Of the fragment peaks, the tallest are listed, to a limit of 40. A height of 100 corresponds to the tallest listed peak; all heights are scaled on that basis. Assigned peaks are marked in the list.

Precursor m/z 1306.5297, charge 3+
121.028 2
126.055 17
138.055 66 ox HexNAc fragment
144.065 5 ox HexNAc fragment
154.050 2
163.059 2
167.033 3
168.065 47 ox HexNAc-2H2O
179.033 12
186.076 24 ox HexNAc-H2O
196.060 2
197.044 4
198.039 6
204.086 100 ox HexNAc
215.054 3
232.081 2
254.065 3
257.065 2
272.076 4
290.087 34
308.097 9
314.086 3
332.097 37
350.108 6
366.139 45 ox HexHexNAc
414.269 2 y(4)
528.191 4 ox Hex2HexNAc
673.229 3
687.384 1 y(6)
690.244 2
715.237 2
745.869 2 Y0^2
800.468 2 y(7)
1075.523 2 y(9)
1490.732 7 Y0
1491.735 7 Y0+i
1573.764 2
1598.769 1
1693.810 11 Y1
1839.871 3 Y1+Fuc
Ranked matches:
#1 NSTLC(cam)DLC(cam)IGPLK carrying about 2425 Da of N-glycan of unsettled composition, taking the precursor as the M+2 isotope peak (prob. 0.90)
Precursor neutral mass: 3916.567 Da

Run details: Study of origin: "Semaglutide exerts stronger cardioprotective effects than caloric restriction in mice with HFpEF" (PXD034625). Species: Mus musculus. Sample details: material: blood plasma. Digestion protease: trypsin. Fragmentation method: HCD.